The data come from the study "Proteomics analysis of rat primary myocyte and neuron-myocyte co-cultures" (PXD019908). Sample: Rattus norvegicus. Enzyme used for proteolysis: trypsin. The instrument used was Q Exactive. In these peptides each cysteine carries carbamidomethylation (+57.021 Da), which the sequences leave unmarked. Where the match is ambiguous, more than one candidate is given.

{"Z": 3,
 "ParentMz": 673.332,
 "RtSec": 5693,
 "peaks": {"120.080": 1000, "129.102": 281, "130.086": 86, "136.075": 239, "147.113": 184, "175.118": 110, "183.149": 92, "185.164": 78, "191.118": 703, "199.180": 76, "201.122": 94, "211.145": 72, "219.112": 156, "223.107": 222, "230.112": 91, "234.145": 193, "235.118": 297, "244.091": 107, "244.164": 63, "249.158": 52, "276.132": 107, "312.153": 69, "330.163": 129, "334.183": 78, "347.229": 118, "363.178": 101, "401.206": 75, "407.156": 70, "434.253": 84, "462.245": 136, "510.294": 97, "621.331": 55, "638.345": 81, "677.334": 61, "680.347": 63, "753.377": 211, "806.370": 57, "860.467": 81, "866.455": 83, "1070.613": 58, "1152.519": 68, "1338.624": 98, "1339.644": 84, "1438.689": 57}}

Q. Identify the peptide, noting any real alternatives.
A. AFGAPHVVEDEIDQYLSK
Confidence: 99%

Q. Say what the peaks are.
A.
ion	m/z
immonium F	120.080
a2+	191.118
internal PH	235.118
y1-H2O+	129.102
immonium Y	136.075
y6+	753.377
y2+	234.145
y1+	147.113
b2+	219.112
y3+	347.229
internal DQ	244.091
b3+	276.132
internal GAPH	363.178
y11+	1338.624
y4+	510.294
internal LS	201.122
y1-NH3+	130.086
y7+	866.455
y5+	638.345
internal PHV	334.183
internal DQY	407.156
b11+	1152.519
b7+	680.347
y5-NH3+	621.331

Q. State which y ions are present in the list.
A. y1, y2, y3, y4, y5, y6, y7 and y11.

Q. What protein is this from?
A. Nuclear protein localization protein 4 homolog (Nploc4, Q9ES54), residues 99 to 116.